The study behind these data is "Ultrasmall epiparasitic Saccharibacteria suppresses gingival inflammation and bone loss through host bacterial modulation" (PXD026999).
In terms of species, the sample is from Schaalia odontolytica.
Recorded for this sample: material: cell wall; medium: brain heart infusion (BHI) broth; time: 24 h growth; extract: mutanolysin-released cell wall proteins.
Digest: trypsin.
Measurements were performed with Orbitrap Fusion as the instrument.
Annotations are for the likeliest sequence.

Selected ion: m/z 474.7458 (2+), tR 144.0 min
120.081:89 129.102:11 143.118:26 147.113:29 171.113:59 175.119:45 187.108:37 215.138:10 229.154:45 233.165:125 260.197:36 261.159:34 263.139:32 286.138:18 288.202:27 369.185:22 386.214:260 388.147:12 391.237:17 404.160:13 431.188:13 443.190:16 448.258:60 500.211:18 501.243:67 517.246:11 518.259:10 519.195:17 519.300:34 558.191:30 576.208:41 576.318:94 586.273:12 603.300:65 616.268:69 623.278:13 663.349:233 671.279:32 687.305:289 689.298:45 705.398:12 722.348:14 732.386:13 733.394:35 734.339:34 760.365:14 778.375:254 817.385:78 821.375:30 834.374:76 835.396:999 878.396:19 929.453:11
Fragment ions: 129.102 = y1-H2O | 143.118 = a2 | 147.113 = y1 | 171.113 = b2 | 260.197 = y2 | 286.138 = b3 | 391.237 = y3 | 448.258 = y4 | 519.300 = y5 | 576.318 = y6 | 663.349 = y7 | 671.279 = b8-H2O | 689.298 = b8 | 760.365 = y8-H2O | 778.375 = y8 | 817.385 = y9-H2O | 835.396 = y9
Proposed sequence: IGDSGAGMLK, firm
Explained intensity: 55%; Backbone bonds with an ion: 9 of 9; Residues the ladder does not order: none